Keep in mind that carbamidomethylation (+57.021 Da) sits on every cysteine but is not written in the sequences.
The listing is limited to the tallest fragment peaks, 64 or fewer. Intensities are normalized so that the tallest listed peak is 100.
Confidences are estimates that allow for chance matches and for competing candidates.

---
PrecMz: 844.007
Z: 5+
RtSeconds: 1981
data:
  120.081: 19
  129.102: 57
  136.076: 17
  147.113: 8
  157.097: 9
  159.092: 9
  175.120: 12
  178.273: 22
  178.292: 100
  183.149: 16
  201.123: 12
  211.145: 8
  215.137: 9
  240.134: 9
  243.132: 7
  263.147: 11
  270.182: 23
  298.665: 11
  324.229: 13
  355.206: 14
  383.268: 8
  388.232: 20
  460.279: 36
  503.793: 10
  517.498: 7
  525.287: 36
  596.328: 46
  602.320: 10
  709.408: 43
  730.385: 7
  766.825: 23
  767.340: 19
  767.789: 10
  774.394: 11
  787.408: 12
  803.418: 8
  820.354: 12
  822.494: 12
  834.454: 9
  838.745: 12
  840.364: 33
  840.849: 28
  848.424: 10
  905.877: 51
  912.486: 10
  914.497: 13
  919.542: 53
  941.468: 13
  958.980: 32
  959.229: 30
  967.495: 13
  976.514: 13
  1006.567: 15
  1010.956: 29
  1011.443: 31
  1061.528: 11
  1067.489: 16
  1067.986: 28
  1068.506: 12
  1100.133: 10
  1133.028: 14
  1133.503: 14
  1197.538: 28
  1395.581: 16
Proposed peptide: NYRGDVDMSEVEHFMPILMEKEEEGMLSPILAHGGVR [high, 90%]
Elemental formula: C182H287N49O58S4
Calculated mass: 4214.9897 Da
Backbone bonds with an ion: 17 of 36
Marked peaks: internal GV-CO 129.102 | y(9)+ 919.542 | b(15)++ 905.877 | y(6)+ 596.328 | y(7)+ 709.408 | y(5)+ 525.287 | y(9)++ 460.279 | b(14)++ 840.364 | b(17)++ 1010.956 | b(18)++ isotope 1067.986 | b(20)++ 1197.538 | b(13)++ 766.825 | y(4)+ 388.232 | imm F 120.081 | imm Y 136.076 | internal PI-CO 183.149 | b(18)++ 1067.489 | b(12)+ 1395.581 | y(10)+ 1006.567 | y(7)++ 355.206 | b(19)++ 1133.028 | y(18)++ 976.514 | internal PIL 324.229 | y(18)-H2O++ 967.495 | y(1)+ 175.120 | b(7)+ 820.354 | y(8)+ 822.494 | internal LS 201.123 | y(5)++ 263.147 | y(15)-H2O++ 774.394 | y(6)++ 298.665 | y(10)++ 503.793 | internal GV 157.097 | internal PI 211.145

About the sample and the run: The material is from Mus musculus. The protein sample was treated with trypsin for digestion. Spectra were acquired by HCD fragmentation; the instrument was LTQ Orbitrap Elite.